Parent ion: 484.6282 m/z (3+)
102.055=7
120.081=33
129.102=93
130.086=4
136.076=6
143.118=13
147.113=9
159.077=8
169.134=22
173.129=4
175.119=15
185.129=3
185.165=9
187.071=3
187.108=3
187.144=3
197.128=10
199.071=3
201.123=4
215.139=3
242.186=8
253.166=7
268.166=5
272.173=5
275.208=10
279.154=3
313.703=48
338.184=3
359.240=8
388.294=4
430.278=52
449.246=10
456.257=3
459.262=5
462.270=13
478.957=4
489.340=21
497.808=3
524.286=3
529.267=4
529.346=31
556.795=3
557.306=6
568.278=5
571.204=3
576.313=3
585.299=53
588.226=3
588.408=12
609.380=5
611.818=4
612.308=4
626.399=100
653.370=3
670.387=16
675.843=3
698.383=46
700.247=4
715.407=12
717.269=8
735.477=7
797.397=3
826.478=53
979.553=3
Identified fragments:
- 175.119: y1
- 359.240: y3
- 430.278: y4
- 529.346: y5
- 626.399: y6
- 313.703: y6^2
- 456.257: b3
- 585.299: b4
- 698.383: b5
- 826.478: b6
- 462.270: b7^2
- 253.166: b2-NH3
- 568.278: b4-NH3
- 557.306: a4
- 670.387: a5
- 478.957: parent-NH3^3
- 169.134: internal PV-CO
- 185.129: internal AL
- 197.128: internal PV
- 242.186: internal LK
- 268.166: internal PVA
- 102.055: Imm-E
Possible peptides:
- LRE[Carbamidomethyl]ELKPVALAR | uncertain, 40%
- [Carbamidomethyl]-LREELKPVALAR | outside chance, 30%
- none of these | outside chance, 30%

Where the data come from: Sample species: Mus musculus. Conditions of this sample: material: keratinocytes; genotype: Cre-inducible TurboID-MAP3K1 transgenic. Digestion protease: trypsin. Spectra from Orbitrap Eclipse, fragmentation method HCD.